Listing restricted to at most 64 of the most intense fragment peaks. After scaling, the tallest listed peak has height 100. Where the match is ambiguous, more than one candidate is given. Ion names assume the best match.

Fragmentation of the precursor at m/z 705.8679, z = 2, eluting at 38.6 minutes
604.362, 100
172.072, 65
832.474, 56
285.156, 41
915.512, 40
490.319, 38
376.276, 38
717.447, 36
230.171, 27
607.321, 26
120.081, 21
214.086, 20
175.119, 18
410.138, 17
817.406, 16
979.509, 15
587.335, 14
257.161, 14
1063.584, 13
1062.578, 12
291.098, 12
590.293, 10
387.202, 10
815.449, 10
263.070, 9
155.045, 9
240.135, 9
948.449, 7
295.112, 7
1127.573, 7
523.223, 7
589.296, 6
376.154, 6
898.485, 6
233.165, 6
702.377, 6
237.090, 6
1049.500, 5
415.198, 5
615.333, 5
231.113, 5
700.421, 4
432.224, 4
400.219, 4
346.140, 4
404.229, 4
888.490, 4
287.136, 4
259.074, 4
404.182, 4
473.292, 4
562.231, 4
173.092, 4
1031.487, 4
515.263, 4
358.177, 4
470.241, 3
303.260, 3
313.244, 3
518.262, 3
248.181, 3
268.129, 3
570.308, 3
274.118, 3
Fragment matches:
376.276	y1 +K[+229.1629]
490.319	y2 +N
604.362	y3 +N
717.447	y4 +I
832.474	y5 +D
979.509	y6 +M[+15.9949]
172.072	b2 +GN
285.156	b3 +L
432.224	b4 +F
473.292	y2-NH3
587.335	y3-NH3
700.421	y4-NH3
815.449	y5-NH3
915.512	y6-CH4SO
1062.578	y7-CH4SO
155.045	b2-NH3
268.129	b3-NH3
415.198	b4-NH3
515.263	b5-CH4SO
562.231	b5-NH3
257.161	a3
404.229	a4
263.070	internal-M[+15.9949]D
295.112	internal-FM[+15.9949]
376.154	internal-M[+15.9949]DI
410.138	internal-FM[+15.9949]D
523.223	internal-LFM[+15.9949]D
120.081	immonium F
230.171	whole tag
1063.584	y7-CH4SO M+1
Candidates, best first:
* GNLFM[+15.9949]DINNK[+229.1629] (confident, 99%)
Precursor error: +2.6 ppm
Bond coverage: 8 of 9
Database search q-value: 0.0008
Taxon: Mus musculus
Residues the ladder does not order: G1-N2

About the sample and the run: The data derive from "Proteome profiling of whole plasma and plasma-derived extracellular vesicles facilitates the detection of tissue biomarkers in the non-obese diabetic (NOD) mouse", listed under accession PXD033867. The sample was obtained from Mus musculus. The proteins underwent trypsin digestion. Instrument and fragmentation method: Q Exactive HF, HCD.